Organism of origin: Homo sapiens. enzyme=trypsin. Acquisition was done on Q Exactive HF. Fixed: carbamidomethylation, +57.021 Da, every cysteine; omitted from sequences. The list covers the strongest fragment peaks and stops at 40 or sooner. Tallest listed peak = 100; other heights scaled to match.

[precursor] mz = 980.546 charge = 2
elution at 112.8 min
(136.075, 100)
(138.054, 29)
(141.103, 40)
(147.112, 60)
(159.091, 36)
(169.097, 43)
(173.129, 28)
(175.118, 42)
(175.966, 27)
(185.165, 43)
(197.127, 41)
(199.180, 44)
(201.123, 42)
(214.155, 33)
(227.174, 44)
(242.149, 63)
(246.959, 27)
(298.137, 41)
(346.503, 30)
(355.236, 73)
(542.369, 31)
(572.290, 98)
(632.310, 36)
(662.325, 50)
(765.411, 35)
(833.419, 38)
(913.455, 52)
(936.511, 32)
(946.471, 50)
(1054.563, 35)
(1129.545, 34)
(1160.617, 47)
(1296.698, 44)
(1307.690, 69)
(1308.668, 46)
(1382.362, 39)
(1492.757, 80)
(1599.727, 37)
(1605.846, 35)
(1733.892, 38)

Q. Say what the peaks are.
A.
* 175.118 = y1
* 572.290 = y4
* 833.419 = y6
* 946.471 = y7
* 1160.617 = y9
* 1307.690 = y10
* 1492.757 = y12
* 1605.846 = y13
* 242.149 = b2
* 355.236 = b3
* 214.155 = a2
* 159.091 = imm W

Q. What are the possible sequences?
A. QLLLGQFTLLFNPWNR, firm

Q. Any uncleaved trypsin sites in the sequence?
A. The peptide contains none.

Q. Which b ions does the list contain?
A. b2 and b3.

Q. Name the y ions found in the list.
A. y1, y4, y6, y7, y9, y10, y12 and y13.